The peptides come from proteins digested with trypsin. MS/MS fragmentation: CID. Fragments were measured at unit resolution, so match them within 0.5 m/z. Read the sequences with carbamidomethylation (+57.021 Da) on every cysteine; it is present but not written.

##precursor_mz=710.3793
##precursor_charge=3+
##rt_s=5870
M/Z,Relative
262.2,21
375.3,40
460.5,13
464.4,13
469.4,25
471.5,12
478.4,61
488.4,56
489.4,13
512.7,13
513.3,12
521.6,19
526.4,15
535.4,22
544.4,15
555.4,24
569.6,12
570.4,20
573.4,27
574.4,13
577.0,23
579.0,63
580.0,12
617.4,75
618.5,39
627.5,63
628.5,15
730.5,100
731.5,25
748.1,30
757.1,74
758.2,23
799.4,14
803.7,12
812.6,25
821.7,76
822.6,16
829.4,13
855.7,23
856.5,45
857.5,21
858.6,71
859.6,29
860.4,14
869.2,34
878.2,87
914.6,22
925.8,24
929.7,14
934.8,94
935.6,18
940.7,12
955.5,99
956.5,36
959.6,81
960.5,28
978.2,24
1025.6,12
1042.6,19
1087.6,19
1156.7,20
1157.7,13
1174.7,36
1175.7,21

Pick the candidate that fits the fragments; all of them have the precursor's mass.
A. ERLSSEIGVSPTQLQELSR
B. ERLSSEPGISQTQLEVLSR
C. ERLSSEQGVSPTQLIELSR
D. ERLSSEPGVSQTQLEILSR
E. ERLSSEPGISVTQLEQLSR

It is D, ERLSSEPGVSQTQLEILSR. Matched ions (b and y): 9 for A, 9 for B, 12 for C, 23 for D and 10 for E.

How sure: confident
Peaks accounted for:
730.5 y6
955.5 b9
934.8 b17++
878.2 b16++
959.6 y8
821.7 b15++
617.4 y5
757.1 b14++
858.6 y7
627.5 b12-H2O++
478.4 b9++
488.4 y4
856.5 b8
375.3 y3
618.5 y5 13C
1174.7 y10
956.5 b9 13C
869.2 b16-H2O++
748.1 b14-H2O++
859.6 y7 13C
960.5 y8 13C
573.4 b5
469.4 b9-H2O++ or b4-NH3
812.6 b15-H2O++
731.5 y6 13C
555.4 b5-H2O
978.2 b18++
577.0 b11-H2O++
857.5 b8 13C
1175.7 y10 13C
262.2 y2
1156.7 y10-H2O
1042.6 b10
1087.6 y9
544.4 y9++
799.4 b7
1157.7 y10-H2O 13C
489.4 y4 13C
574.4 b5 13C